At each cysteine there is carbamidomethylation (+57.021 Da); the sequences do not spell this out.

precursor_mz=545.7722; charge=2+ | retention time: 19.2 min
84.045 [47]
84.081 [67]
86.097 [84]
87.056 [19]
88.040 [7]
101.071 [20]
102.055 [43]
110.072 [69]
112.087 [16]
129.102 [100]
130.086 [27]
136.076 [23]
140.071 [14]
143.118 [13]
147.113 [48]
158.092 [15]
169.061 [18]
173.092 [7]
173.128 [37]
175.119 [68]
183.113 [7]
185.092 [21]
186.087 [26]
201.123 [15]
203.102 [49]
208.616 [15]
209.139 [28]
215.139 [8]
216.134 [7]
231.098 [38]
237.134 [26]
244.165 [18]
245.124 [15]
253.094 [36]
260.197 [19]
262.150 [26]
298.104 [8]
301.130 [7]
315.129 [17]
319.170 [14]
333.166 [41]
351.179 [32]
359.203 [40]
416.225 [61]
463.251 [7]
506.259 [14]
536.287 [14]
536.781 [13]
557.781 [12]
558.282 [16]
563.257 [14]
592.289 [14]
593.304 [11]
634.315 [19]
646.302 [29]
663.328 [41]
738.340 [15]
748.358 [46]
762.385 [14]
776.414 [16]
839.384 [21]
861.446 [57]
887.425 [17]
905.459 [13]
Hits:
1) ANELAENTTK - 99%
Chemical formula: C44H75N13O19; Mass error: -0.3 ppm; Bond coverage: 6 of 9; Order not shown by the fragments: A1-N2, N7-T9
Interpreted peaks:
- y1, 147.11
- y4, 463.25
- y5, 592.29
- y6, 663.33
- y7, 776.41
- y8, 905.46
- b2, 186.09
- b3, 315.13
- y1-H2O, 129.10
- y1-NH3, 130.09
- y6-NH3, 646.30
- b2-NH3, 169.06
- b3-NH3, 298.10
- a2, 158.09
- immonium E-H2O, 84.05
- immonium K-NH3, 84.08
- immonium L/I, 86.10
- immonium N, 87.06
- immonium E, 102.06

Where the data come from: Origin (species): Mytilus edulis. The sample: material: digestive gland mitochondria; extract: phosphoprotein enrichment; treatment: hypoxia-reoxygenation (10 min anoxia, 15 min reoxygenation). Peptides were generated by digestion with trypsin. Tandem mass spectra were obtained on Q Exactive.